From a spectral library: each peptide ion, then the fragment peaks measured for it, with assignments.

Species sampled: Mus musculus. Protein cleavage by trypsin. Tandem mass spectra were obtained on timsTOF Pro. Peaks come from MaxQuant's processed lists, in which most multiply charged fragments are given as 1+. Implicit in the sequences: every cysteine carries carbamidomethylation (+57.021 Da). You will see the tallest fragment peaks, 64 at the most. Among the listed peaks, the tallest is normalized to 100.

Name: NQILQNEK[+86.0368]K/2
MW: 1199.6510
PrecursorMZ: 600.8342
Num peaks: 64
226.081 7 b2-NH3
242.113 2
243.105 7 b2
308.691 2
313.189 2
322.138 3
339.166 2 b3-NH3
344.179 1
355.228 1
356.196 13 b3
361.245 3 y2
368.221 2
372.153 1 int. QNE
424.217 5
469.284 3 b4
483.184 2
505.197 2
513.253 1
519.246 1
522.281 4
541.287 2
547.278 2
548.804 7
550.810 3
582.823 2
591.841 2
592.752 2
593.335 2
604.331 10 y4
612.327 2
643.306 3
694.329 2
697.354 3
699.361 2
703.369 1
708.366 1
709.353 1
714.376 5 y5-H2O
716.353 2
732.389 28 y5
742.369 3
810.444 1
827.470 2 y6-H2O
828.445 2 y6-NH3
843.423 2
845.472 49 y6
848.461 1
855.454 3
856.458 3
907.417 2
941.528 2 y7-NH3
942.435 1
943.490 2
958.560 16 y7
959.556 17 y7+i
969.547 3
1025.526 2
1038.534 2
1054.539 1 b8
1068.593 4 y8-H2O
1165.613 13
1183.622 17
1200.661 100 precursor
1201.522 6
Match confidence: 0.85

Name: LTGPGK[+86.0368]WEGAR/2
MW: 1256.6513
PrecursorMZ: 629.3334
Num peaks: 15
272.159 1 b3
432.214 1 y4
493.757 3 y8^2
591.772 1
595.650 2
618.301 6 y5
641.374 1
832.432 1 y6
889.451 3 y7
986.507 2 y8
1043.529 29 y9
1144.572 10 y10
1215.557 1
1239.649 10
1257.659 100 precursor
Match confidence: 0.90